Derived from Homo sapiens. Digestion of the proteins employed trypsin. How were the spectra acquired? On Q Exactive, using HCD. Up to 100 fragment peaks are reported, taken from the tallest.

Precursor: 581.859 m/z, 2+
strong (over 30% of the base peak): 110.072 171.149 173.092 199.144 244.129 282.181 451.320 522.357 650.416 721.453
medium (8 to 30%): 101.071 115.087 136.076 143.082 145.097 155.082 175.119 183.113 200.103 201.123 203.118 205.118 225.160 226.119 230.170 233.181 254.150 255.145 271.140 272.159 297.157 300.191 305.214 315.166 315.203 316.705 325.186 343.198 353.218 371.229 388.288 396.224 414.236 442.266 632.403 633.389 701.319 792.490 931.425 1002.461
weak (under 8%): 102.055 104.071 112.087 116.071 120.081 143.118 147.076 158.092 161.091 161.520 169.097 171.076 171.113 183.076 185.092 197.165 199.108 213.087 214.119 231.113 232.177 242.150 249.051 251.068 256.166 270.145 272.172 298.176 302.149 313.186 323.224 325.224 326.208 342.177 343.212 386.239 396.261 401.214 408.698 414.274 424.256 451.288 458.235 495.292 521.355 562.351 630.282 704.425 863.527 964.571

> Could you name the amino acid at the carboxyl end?
Residue: lysine (K).

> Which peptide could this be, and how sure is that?
VVTAAAQAK(+304.21)
Certainty: very strong, 99%
Runners-up: -

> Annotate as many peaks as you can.
* 522.357 = y(2)
* 451.320 = y(1)
* 171.149 = a(2)
* 244.129 = int. TAA
* 199.144 = b(2)
* 721.453 = y(4)
* 650.416 = y(3)
* 282.181 = b(3)-H2O
* 633.389 = y(3)-NH3
* 305.214 = intact tag
* 300.191 = b(3)
* 353.218 = b(4)-H2O
* 315.166 = int. TAAA
* 343.198 = int. VTAA
* 792.490 = y(5)
* 254.150 = int. VTA-H2O
* 101.071 = immonium Q
* 271.140 = int. AAQ
* 226.119 = int. TAA-H2O
* 371.229 = b(4)
* 272.159 = int. VTA
* 442.266 = b(5)
* 632.403 = y(3)-H2O
* 863.527 = y(6)
* 214.119 = int. AAA
* 424.256 = b(5)-H2O
* 964.571 = y(7)
* 704.425 = y(4)-NH3
* 495.292 = b(6)-H2O
* 342.177 = int. AAAQ
* 414.274 = a(5)

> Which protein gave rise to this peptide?
Treacle protein (TCOF1, Q13428), residues 812 to 820.